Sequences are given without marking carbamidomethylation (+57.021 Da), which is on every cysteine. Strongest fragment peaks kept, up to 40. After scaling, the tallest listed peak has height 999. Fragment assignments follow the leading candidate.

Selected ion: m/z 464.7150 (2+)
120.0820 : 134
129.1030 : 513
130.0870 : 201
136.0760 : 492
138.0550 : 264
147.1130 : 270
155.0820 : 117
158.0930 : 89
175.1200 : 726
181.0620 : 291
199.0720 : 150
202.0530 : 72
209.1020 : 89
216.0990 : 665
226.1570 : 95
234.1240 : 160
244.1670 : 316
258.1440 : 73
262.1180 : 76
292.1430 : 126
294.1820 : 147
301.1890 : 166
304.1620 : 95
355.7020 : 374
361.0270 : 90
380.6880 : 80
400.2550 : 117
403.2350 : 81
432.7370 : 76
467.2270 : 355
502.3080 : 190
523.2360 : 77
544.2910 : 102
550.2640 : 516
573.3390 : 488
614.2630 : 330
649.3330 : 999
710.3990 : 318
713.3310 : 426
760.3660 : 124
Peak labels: y5-CH4SO (649.3330), y1 (175.1200), b2 (216.0990), y4-CH4SO (550.2640), imm. Y (136.0760), y5 (713.3310), y3 (467.2270), y4 (614.2630), b2-NH3 (199.0720), y2 (304.1620), y1-NH3 (158.0930)
Match: SQVM[Oxidation]YER (prob. 0.99)
Modified residues: oxidation on M4
Calculated monoisotopic mass: 927.4120 Da
Mass error: +3.7 ppm
Backbone bonds with an ion: 5 of 6
Order not fixed by the main ion series: S1-Q2

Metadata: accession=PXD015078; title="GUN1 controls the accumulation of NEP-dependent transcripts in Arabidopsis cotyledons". organism=Arabidopsis thaliana. Experimental condition: strain: Col-0; genotype: wild type; material: seedlings (cotyledons); treatment: none (no lincomycin); time: 6 days after sowing; extract: soluble protein fraction. The digestion used trypsin. The instrument in this experiment was Q Exactive.